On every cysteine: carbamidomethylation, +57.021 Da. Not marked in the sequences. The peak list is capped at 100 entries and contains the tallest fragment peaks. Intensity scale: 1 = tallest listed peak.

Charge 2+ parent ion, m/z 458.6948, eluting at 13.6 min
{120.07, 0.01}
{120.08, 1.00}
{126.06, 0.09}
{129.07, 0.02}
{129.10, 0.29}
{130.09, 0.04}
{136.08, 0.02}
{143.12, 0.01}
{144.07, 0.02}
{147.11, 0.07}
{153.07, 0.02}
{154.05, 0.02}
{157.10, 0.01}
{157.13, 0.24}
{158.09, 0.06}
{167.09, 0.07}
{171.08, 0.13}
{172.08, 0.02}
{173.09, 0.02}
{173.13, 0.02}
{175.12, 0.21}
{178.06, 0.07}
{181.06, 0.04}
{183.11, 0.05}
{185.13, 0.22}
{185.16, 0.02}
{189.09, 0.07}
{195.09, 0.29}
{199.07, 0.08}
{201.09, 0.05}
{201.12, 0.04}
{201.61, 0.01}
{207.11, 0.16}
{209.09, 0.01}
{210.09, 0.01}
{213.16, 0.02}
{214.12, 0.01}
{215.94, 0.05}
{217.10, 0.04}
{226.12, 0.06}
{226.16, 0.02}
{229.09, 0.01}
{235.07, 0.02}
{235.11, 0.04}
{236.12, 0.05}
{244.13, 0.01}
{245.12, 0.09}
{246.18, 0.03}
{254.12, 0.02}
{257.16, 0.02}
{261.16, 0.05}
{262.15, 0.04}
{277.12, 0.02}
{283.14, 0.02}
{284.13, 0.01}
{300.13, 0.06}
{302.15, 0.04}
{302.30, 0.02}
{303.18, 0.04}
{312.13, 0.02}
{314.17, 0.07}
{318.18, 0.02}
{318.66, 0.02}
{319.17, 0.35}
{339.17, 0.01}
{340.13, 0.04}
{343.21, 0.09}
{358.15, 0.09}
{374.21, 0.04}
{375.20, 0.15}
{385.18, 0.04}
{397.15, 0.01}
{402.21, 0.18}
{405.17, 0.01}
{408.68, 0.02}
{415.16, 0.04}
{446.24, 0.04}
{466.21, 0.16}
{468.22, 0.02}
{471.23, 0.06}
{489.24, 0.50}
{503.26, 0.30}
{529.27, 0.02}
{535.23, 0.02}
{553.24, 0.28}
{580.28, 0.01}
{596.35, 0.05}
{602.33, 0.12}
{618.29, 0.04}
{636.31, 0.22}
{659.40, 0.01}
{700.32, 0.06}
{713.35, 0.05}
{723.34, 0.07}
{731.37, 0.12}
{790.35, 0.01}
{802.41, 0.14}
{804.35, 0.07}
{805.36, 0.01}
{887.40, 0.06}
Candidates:
  ESFSM(ox)GSR, 99%
Mods: oxidation on M5; Elemental formula: C36H57N11O15S; Bonds covered: 5 of 7; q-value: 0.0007; Taxon: Mus musculus; Measured neutral mass: 915.375 Da
Fragment assignments: immonium F at 120.08, y1-NH3 at 158.09, y1 at 175.12, a2 at 189.09, b2-H2O at 199.07, y2-NH3 at 245.12, y2 at 262.15, y5^2 at 277.12, y3-NH3 at 302.15, y3 at 319.17, y4-CH4SO at 402.21, y4 at 466.21, y5-CH4SO at 489.24, y5-H2O at 535.23, y5 at 553.24, y6-CH4SO at 636.31, y7-CH4SO at 723.34
Probably co-isolated: IAEVGAGGNK, 2+, precursor 458.25. Ions: y1 at 147.11, b2 at 185.13, y2 at 261.16, b3 at 314.17, y3 at 318.18, y4 at 375.20, y5 at 446.24, y6 at 503.26, y7 at 602.33, y8 at 731.37, y9 at 802.41

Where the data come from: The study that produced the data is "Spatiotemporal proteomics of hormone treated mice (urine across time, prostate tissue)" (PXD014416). Derived from Mus musculus. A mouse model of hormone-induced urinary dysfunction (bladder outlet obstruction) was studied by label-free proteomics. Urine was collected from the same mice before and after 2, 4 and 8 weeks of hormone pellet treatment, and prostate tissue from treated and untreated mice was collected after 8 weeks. Experimental condition: material: prostate; treatment: untreated; time: 8 weeks. Cleaved with trypsin. Spectra were recorded on Q Exactive using HCD fragmentation.